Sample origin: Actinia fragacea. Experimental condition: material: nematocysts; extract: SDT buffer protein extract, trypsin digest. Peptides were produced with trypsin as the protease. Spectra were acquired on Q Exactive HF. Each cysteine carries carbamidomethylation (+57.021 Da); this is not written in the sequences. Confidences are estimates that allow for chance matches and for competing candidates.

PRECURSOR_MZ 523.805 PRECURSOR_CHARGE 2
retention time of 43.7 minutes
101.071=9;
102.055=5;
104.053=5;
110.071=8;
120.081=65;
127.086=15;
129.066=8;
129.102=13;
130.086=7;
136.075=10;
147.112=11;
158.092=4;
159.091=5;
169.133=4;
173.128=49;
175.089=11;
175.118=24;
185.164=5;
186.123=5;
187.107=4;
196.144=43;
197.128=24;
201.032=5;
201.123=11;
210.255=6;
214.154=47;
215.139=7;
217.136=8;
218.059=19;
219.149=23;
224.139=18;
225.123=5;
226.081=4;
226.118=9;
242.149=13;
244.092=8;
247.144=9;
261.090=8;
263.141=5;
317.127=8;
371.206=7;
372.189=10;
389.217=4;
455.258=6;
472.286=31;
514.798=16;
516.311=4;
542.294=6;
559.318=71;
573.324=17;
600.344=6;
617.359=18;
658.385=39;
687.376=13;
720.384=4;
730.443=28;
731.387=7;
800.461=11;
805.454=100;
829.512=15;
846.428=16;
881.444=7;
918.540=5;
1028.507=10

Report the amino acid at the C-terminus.
R (arginine).

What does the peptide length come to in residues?
Number of residues: 9.

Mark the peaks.
y1 175.118; y4 472.286; y5 559.318; y6 658.385; y7 805.454; y8 918.540; b2 242.149; b3 389.217; y1-NH3 158.092; y4-NH3 455.258; y5-NH3 542.294; b2-H2O 224.139; b2-NH3 225.123; b3-H2O 371.206; b3-NH3 372.189; a1 101.071; a2 214.154; precursor-H2O++ 514.798; internal SI-CO 173.128; internal VS 187.107; internal SI 201.123; internal FV-CO 219.149; internal FV 247.144; imm. F 120.081

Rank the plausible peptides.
{"QIFVSPSIR": 0.99}

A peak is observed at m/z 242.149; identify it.
The peak at m/z 242.149 comes from b2, that is, the first 2 residues (QI), charge 1+.

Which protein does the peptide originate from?
Uncharacterized protein LOC116307763 (LOC116307763, A0A6P8J2W7, Actinia tenebrosa), residues 932 to 940 (shared; other genes: 1).

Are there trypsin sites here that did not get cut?
Zero missed sites.